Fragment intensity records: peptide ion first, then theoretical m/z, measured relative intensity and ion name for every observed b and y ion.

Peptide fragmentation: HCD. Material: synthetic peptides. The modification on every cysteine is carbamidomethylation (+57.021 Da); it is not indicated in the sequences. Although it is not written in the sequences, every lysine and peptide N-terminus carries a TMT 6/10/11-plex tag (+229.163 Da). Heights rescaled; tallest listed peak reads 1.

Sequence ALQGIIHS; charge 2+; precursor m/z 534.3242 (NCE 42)
```text
Peak: 243.11 / 0.350 [y2]
Peak: 301.21 / 0.170 [b1]
Peak: 356.19 / 0.020 [y3]
Peak: 414.29 / 0.200 [b2]
Peak: 542.35 / 0.240 [b3]
Peak: 599.37 / 1.000 [b4]
Peak: 712.46 / 0.490 [b5]
Peak: 825.54 / 0.090 [b6]
```

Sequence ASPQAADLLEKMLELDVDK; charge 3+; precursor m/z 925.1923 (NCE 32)
```text
Peak: 301.21 / 0.333 [b1]
Peak: 376.28 / 1.000 [y1]
Peak: 388.24 / 0.667 [b2]
Peak: 590.37 / 0.667 [y3]
Peak: 870.45 / 0.333 [b7]
Peak: 914.03 / 0.333 [b13(2+)]
Peak: 952.56 / 0.333 [y12(2+)]
Peak: 978.55 / 0.333 [b14(2+)]
Peak: 1092.60 / 0.333 [b16(2+)]
Peak: 1199.65 / 0.333 [b18(2+)]
```

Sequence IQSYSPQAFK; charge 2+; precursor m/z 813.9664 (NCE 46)
```text
Peak: 343.25 / 1.000 [b1]
Peak: 376.28 / 0.530 [y1]
Peak: 471.31 / 0.870 [b2]
Peak: 523.34 / 0.300 [y2]
Peak: 558.34 / 0.610 [b3]
Peak: 594.38 / 0.240 [y3]
Peak: 721.41 / 0.240 [b4]
Peak: 722.44 / 0.090 [y4]
Peak: 808.44 / 0.180 [b5]
Peak: 819.49 / 0.170 [y5]
Peak: 905.49 / 0.020 [b6]
Peak: 906.52 / 0.040 [y6]
Peak: 1033.55 / 0.050 [b7]
```

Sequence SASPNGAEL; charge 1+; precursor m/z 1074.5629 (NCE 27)
```text
Peak: 317.20 / 0.140 [b1]
Peak: 388.24 / 0.350 [b2]
Peak: 475.27 / 1.000 [b3]
Peak: 572.32 / 0.020 [b4]
Peak: 600.30 / 0.510 [y6]
Peak: 686.37 / 0.240 [b5]
Peak: 687.33 / 0.160 [y7]
Peak: 743.39 / 0.200 [b6]
Peak: 758.37 / 0.040 [y8]
Peak: 814.43 / 0.560 [b7]
Peak: 943.47 / 0.730 [b8]
```

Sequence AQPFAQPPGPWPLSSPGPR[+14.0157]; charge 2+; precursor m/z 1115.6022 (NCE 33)
```text
Peak: 286.19 / 0.010 [y2]
Peak: 301.21 / 0.180 [b1]
Peak: 429.27 / 0.640 [b2]
Peak: 440.26 / 0.090 [y4]
Peak: 526.32 / 0.020 [b3]
Peak: 527.29 / 0.030 [y5]
Peak: 614.33 / 0.030 [y6]
Peak: 631.34 / 0.020 [y12(2+)]
Peak: 673.39 / 0.140 [b4]
Peak: 679.86 / 0.430 [y13(2+)]
Peak: 744.42 / 0.310 [b5]
Peak: 824.46 / 0.100 [y8]
Peak: 872.48 / 1.000 [b6]
Peak: 901.47 / 0.070 [y17(2+)]
Peak: 965.50 / 0.020 [y18(2+)]
Peak: 969.54 / 0.040 [b7]
Peak: 1107.59 / 0.170 [y10]
Peak: 1123.61 / 0.040 [b9]
Peak: 1164.62 / 0.070 [y11]
Peak: 1261.67 / 0.170 [y12]
Peak: 1358.72 / 0.930 [y13]
Peak: 1406.74 / 0.030 [b11]
Peak: 1486.78 / 0.070 [y14]
Peak: 1557.82 / 0.060 [y15]
Peak: 1704.89 / 0.020 [y16]
Peak: 1801.94 / 0.180 [y17]
Peak: 1930.00 / 0.020 [y18]
```